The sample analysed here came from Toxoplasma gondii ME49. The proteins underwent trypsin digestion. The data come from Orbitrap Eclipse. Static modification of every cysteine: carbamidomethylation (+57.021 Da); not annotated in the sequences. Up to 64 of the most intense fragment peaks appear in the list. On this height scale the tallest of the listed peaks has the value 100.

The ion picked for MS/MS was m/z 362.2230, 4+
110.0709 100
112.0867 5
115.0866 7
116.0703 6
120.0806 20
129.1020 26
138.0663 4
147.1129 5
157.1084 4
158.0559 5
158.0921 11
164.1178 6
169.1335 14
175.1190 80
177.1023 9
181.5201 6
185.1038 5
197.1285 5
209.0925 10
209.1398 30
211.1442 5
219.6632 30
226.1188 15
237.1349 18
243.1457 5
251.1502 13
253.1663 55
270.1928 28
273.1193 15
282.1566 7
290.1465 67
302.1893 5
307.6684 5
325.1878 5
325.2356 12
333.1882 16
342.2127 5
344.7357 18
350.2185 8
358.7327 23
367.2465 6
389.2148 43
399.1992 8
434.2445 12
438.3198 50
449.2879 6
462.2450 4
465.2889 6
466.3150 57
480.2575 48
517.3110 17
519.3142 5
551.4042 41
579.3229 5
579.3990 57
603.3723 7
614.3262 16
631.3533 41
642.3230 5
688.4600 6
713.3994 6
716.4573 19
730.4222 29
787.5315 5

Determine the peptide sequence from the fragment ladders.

The precursor at m/z 362.2230 with charge 4+ has a neutral mass of 1444.863 Da.

y series, C-terminal residue first, counted from water plus a proton (19.018):
y1 175.1190: +156.1012 = R
y2 290.1465: +115.0275 = D
y3 389.2148: +99.0683 = V
y4 517.3110: +128.0962 = K
y5 631.3533: +114.0423 = N
y6 730.4222: +99.0689 = V
What remains between the final y ion and the whole peptide (MH+)? 715.45 = an unresolved gap

The b-ion series, read from the N-terminus, with a start of 1.007 (one proton):
b2 270.1928: +269.1855 = maybe L/I + R; order not shown
b3 367.2465: +97.0537 = P
b4 466.3150: +99.0685 = V
b5 579.3990: +113.0840 = L/I
b6 716.4573: +137.0583 = H

So far the sequence reads {269.1855}PVLHVNKVDR, with masses in place of the unread parts. I and L are not distinguished.

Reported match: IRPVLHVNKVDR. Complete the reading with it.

269.1855: IR, 269.185 by calculation
The whole peptide comes to 1444.863 Da, against 1444.863 measured.

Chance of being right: 99%
Assigned peaks: y1 = 175.1190, y2 = 290.1465, y3 = 389.2148, y4 = 517.3110, y5 = 631.3533, y6 = 730.4222, y7 2+ = 434.2445, b2 = 270.1928, b3 = 367.2465, b4 = 466.3150, b5 = 579.3990, b6 = 716.4573, b6 2+ = 358.7327, b8 2+ = 465.2889, y1-H2O = 157.1084, y1-NH3 = 158.0921, y2-NH3 = 273.1193, y5-NH3 = 614.3262, y5-NH3 2+ = 307.6684, y6-NH3 = 713.3994, b2-NH3 = 253.1663, b3-NH3 = 350.2185, b4-NH3 = 449.2879, a4 = 438.3198, a5 = 551.4042, a6 = 688.4600, int PV-CO = 169.1335, int PV = 197.1285, int HV-CO = 209.1398, int HV = 237.1349, int NK = 243.1457, int LH = 251.1502, int VNK = 342.2127, immonium H = 110.0709, immonium R-NH3 = 112.0867